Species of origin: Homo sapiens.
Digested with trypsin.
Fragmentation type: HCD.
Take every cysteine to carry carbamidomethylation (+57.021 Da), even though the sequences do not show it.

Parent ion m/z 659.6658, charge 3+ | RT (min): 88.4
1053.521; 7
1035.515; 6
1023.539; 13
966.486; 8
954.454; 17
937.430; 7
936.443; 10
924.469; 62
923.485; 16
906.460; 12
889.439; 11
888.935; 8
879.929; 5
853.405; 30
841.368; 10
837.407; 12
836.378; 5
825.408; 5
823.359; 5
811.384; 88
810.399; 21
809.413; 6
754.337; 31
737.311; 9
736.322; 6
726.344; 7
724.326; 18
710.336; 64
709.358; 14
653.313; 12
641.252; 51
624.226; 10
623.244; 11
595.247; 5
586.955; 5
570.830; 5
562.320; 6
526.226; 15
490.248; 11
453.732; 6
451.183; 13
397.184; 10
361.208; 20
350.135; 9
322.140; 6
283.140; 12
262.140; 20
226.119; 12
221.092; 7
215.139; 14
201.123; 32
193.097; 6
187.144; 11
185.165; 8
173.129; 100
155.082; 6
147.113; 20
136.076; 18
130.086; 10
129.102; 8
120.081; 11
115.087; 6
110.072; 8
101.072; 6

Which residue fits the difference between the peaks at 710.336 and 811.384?
Observed 101.048, residue mass 101.048, matched to threonine (T).

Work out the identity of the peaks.
a2: 173.13
y7: 811.38
y6: 710.34
y8: 924.47
internal PGQNED: 641.25
b2: 201.12
y2: 262.14
y3: 361.21
y1: 147.11
imm Y: 136.08
b9: 954.45
internal PGQNE: 526.23
internal LT: 215.14
internal TGYQ[+0.9840]: 451.18
y9: 1023.54
y8-18: 906.46
y5: 653.31
internal PGQ: 283.14
y4: 490.25
internal LT-28: 187.14
y16^2 13C: 889.44
y1-17: 130.09
internal PGQN: 397.18
b8: 841.37
b9-18: 936.44
internal GYQ[+0.9840]: 350.14
y16^2: 888.94
y1-18: 129.10
internal GY: 221.09
b7: 726.34
b10: 1053.52
b9-17: 937.43
internal TGY: 322.14
imm Q: 101.07
internal PG: 155.08
b10-18: 1035.52
internal GY-28: 193.10
y8-18^2: 453.73
b8-18: 823.36
y16-18^2: 879.93

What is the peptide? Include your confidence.
1. SLPGQNEDLVLTGYQ[+0.9840]VDK (confident)

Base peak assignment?
Peak at m/z 173.129, assigned a2: the first 2 residues (SL), charge 1+, minus CO.